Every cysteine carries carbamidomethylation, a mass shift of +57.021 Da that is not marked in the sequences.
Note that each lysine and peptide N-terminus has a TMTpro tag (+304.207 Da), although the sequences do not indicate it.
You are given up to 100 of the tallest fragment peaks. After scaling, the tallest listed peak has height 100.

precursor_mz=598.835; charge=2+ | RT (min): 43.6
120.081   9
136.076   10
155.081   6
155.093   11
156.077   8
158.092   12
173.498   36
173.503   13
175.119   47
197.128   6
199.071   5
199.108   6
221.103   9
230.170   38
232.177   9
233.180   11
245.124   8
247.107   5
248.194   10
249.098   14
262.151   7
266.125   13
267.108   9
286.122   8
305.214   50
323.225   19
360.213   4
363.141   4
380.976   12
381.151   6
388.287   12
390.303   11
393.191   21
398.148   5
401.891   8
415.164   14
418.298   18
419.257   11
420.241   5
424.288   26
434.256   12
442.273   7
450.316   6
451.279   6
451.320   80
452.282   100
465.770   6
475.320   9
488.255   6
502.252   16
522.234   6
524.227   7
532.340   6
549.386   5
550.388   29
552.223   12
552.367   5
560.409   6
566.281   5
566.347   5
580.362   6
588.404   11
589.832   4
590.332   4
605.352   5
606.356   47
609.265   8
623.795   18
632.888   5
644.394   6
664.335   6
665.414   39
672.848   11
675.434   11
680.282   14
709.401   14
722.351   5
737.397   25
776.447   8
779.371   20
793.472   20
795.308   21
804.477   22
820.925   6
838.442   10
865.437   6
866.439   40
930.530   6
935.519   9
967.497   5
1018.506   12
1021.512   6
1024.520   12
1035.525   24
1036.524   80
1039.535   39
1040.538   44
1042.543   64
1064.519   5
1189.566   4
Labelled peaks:
mz,ion
175.119,y1
262.151,y2
393.191,y3
522.234,y4
609.265,y5
722.351,y6
779.371,y7
418.298,b1
475.320,b2
588.404,b3
675.434,b4
804.477,b5
935.519,b6
158.092,y1-NH3
245.124,y2-NH3
390.303,a1
560.409,a3
589.832,prec-H2O++
305.214,intact tag
590.332,prec-H2O++ 13C
Proposed sequence: LGLSEMSR
Match probability: 99%
Modifications: only the fixed ones
Calculated mass: 1195.6555 Da
Matched intensity: 18%
Backbone bonds with an ion: 7 of 7
Species: Rattus norvegicus
Stretches of unproven order: none

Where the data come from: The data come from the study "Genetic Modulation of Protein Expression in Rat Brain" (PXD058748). Sample origin: Rattus norvegicus. The sample: material: whole brain. Digestion protease: trypsin. Acquisition details: instrument Orbitrap Fusion, fragmentation HCD.